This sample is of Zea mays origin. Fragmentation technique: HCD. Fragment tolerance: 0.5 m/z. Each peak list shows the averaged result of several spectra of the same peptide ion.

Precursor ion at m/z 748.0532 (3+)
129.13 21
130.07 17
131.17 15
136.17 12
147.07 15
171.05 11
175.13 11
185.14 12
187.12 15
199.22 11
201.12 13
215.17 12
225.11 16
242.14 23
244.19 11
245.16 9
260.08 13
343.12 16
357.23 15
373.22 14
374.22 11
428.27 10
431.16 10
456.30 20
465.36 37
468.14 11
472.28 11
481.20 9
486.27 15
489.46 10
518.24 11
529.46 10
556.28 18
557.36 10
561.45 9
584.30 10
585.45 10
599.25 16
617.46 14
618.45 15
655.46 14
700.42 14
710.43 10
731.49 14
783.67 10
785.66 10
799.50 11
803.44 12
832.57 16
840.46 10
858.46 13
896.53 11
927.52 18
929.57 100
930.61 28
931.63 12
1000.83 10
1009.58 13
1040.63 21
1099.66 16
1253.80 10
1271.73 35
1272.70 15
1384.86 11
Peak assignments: 147.07 [y1 +K]; 618.45 [y5]; 731.49 [y6 +I]; 832.57 [y7 +T]; 929.57 [y8 +P]; 465.36 [y8^2+]; 1099.66 [y10 +GL]; 1271.73 [y12 +GD]; 1384.86 [y13 +L]; 242.14 [b2 +LQ]; 357.23 [b3 +D]; 486.27 [b4 +E]; 858.46 [b8]; 129.13 [y1-H2O]; 472.28 [y4-NH3]; 840.46 [b8-H2O]; 930.61 [y8 M+1]; 1272.70 [y12 M+1]
Proposed peptide: LQDEADSVLGDGLPTIEDVKK - 99%
Modifications: none | Formula: C96H160N24O37 | Calculated mass: 2241.1376 Da | Cleavages seen: 11 of 20